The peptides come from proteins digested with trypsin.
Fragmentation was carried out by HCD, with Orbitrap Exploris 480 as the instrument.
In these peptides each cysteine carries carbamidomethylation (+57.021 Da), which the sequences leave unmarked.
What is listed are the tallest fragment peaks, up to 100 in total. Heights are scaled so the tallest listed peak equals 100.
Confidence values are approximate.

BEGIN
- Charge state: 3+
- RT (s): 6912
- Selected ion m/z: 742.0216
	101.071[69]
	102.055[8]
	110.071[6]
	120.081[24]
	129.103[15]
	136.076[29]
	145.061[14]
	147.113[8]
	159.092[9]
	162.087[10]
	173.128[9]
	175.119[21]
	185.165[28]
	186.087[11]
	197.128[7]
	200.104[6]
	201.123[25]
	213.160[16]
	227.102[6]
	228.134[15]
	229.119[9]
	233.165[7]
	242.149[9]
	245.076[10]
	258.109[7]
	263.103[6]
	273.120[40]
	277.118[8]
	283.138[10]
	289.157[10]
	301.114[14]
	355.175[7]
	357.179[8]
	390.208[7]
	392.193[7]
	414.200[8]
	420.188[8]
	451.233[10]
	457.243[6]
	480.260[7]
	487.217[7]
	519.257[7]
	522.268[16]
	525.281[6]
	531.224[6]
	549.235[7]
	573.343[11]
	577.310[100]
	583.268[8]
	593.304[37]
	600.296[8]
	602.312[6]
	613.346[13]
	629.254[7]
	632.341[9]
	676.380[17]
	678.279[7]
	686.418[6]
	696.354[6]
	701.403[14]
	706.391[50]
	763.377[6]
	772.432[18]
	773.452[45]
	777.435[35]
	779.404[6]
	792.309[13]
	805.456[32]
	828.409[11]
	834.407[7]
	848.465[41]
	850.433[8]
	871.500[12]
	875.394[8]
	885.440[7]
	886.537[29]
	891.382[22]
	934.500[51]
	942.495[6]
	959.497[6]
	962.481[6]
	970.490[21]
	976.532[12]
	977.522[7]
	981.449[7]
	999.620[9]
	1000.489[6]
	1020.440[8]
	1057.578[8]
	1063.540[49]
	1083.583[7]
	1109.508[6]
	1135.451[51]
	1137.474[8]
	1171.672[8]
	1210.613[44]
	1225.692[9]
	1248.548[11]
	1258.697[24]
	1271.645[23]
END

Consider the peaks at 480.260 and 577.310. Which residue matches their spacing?
Gap 97.050: proline (P), residue mass 97.053.

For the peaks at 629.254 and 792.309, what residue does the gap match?
The gap amounts to 163.055; the matching residue is tyrosine (Y) at residue mass 163.063.

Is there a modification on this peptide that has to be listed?
Negative.

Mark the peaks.
- 175.119: y1
- 480.260: y4
- 577.310: y5
- 289.157: y5^2
- 676.380: y6
- 777.435: y7
- 848.465: y8
- 976.532: y9
- 629.254: b5
- 792.309: b6
- 891.382: b7
- 1020.440: b8
- 1135.451: b9
- 1248.548: b10
- 959.497: y9-NH3
- 357.179: int. DLQ
- 101.071: Q immonium
- 102.055: E immonium
- 136.076: Y immonium
- 159.092: W immonium

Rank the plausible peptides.
WPNACYVEDLQATVPYAAR [firm]

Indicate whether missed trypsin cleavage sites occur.
There are none.

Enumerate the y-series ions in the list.
y1, y4, y5, y6, y7, y8 and y9.

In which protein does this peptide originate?
methylated-DNA--[protein]-cysteine S-methyltransferase (RL4205, Q1MBI9, Rhizobium johnstonii), residues 191 to 209; it is shared, with other genes numbering 8.

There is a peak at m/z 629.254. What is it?
m/z 629.254, ion b5, the first 5 residues (WPNAC), charge 1+.